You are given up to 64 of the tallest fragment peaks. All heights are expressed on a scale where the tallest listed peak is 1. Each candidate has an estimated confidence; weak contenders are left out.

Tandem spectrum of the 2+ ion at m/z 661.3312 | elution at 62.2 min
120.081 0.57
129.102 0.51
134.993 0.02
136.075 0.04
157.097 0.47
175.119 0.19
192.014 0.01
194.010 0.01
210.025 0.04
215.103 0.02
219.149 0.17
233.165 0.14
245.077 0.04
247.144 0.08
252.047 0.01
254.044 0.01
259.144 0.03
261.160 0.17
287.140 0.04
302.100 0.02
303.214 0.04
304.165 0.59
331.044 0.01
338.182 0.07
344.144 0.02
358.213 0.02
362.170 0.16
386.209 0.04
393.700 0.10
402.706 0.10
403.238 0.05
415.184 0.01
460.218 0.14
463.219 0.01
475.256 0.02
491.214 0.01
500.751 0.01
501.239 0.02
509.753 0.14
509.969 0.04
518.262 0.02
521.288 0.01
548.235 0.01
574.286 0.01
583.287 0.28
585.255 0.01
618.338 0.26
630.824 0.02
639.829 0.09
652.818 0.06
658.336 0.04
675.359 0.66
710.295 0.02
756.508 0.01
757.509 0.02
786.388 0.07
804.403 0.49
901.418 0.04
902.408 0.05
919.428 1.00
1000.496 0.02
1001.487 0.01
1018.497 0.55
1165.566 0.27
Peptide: (+43.01)-IFVDEGPSMKR, fair
What each peak is:
mz,ion
175.119,y1
303.214,y2
521.288,y4
618.338,y5
675.359,y6
338.182,y6++
804.403,y7
402.706,y7++
919.428,y8
460.218,y8++
1018.497,y9
509.753,y9++
1165.566,y10
583.287,y10++
157.097,b1
304.165,b2
403.238,b3
518.262,b4
658.336,y6-NH3
786.388,y7-H2O
393.700,y7-H2O++
901.418,y8-H2O
902.408,y8-NH3
1000.496,y9-H2O
500.751,y9-H2O++
501.239,y9-NH3++
129.102,a1
652.818,precursor-NH3++
215.103,internal-VD
219.149,internal-FV-CO
245.077,internal-DE
247.144,internal-FV
302.100,internal-DEG
344.144,internal-VDE
362.170,internal-FVD
491.214,internal-FVDE
120.081,imm F

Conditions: The digesting enzyme was trypsin. The mass spectrometer used for acquisition was Q Exactive Plus.